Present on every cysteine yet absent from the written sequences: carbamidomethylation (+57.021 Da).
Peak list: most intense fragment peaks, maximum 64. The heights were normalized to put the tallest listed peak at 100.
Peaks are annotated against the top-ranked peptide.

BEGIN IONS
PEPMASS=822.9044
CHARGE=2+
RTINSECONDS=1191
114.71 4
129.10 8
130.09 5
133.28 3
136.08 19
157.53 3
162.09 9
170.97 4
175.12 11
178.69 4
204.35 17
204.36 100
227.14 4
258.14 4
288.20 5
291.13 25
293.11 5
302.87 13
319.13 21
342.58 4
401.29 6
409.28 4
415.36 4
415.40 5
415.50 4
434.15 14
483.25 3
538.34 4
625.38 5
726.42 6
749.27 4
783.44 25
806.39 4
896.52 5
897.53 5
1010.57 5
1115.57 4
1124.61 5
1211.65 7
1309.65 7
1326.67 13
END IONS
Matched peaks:
136.08	Imm-Y
162.09	a1
175.12	y1
288.20	y2
291.13	a2
319.13	b2
401.29	y3
434.15	b3
538.34	y4
625.38	y5
726.42	y6
749.27	b6
783.44	y7
896.52	y8
897.53	y8 isotope
1010.57	y9
1124.61	y10
1211.65	y11
1309.65	y12-NH3
1326.67	y12
ID: (+26)-YEDSNNLGTSHLLR
Chance of being right: 85%
Mods: an acetaldehyde adduct on the N-terminus | Calculated mass: 1643.7903 Da | Mass error: +2.4 ppm | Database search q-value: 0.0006 | Organism: Mus musculus | Neutral mass: 1643.794 Da

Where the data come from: The sample originates from Mus musculus. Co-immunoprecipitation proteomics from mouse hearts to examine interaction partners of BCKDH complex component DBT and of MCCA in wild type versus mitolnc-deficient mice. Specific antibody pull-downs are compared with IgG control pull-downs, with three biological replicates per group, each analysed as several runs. enzyme=trypsin. How were the spectra acquired? On Q Exactive, using HCD.